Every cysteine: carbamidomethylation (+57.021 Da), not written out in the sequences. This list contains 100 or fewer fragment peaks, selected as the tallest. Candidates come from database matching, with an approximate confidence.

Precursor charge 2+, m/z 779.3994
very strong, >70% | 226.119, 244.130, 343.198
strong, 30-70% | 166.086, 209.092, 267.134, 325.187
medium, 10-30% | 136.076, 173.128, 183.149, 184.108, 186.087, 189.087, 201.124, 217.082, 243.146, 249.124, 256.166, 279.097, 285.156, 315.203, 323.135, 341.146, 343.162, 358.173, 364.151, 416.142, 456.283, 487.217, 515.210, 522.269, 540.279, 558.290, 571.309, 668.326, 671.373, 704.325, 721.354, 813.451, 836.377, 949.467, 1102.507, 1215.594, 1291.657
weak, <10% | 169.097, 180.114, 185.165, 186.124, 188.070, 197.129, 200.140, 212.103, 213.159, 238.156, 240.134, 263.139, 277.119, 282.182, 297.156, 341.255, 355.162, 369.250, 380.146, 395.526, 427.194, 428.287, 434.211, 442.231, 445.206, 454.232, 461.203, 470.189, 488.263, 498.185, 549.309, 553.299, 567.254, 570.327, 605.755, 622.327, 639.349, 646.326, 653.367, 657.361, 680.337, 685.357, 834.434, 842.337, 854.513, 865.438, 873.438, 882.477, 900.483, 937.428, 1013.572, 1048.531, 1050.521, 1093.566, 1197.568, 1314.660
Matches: {"DKVIDNKSIYDTF": 0.90}
Modifications: none
Calculated mass: 1556.7722 Da
Mass error: +7.7 ppm
Intensity explained: 59%
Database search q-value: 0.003
Observed mass: 1556.784 Da
Matched peaks: {"226.119": "b2-H2O", "244.130": "b2", "343.198": "b3", "325.187": "b3-H2O", "267.134": "y2", "166.086": "y1", "136.076": "immonium Y", "456.283": "b4", "571.309": "b5", "217.082": "internal DT", "189.087": "internal DT-CO", "249.124": "y2-H2O", "201.124": "internal SI", "1102.507": "y9", "279.097": "internal YD", "364.151": "y3-H2O", "173.128": "internal SI-CO", "1215.594": "y10", "315.203": "a3", "243.146": "internal NK", "813.451": "b7", "358.173": "internal DNK", "343.162": "internal IDN", "1291.657": "b11", "668.326": "b6-NH3", "185.165": "internal VI-CO", "1314.660": "y11", "873.438": "y7", "428.287": "a4", "442.231": "b8-NH3++", "657.361": "a6", "553.299": "b5-H2O", "1013.572": "b9", "685.357": "b6", "213.159": "internal VI", "900.483": "b8", "646.326": "b11++", "341.255": "internal KVI", "445.206": "internal DNKS", "882.477": "b8-H2O", "380.146": "internal YDT"}

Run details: The sample originates from Caenorhabditis elegans. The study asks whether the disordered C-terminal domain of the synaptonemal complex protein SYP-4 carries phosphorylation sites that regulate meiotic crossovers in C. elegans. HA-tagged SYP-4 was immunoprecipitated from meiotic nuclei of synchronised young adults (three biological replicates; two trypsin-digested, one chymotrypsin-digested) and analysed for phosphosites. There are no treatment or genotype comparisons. Recorded for this sample: strain: syp-4::ha(ie29); gfp::cosa-1(meIs8); genotype: HA-tagged SYP-4, GFP-tagged COSA-1; material: meiotic nuclei from germline; time: young adult (48 hours after L1); medium: peptone-enriched nematode growth medium with E. coli OP50; treatment: bait: anti-HA antibody (SYP-4::HA); extract: anti-HA immunoprecipitation, in-gel digestion. The protease used was chymotrypsin.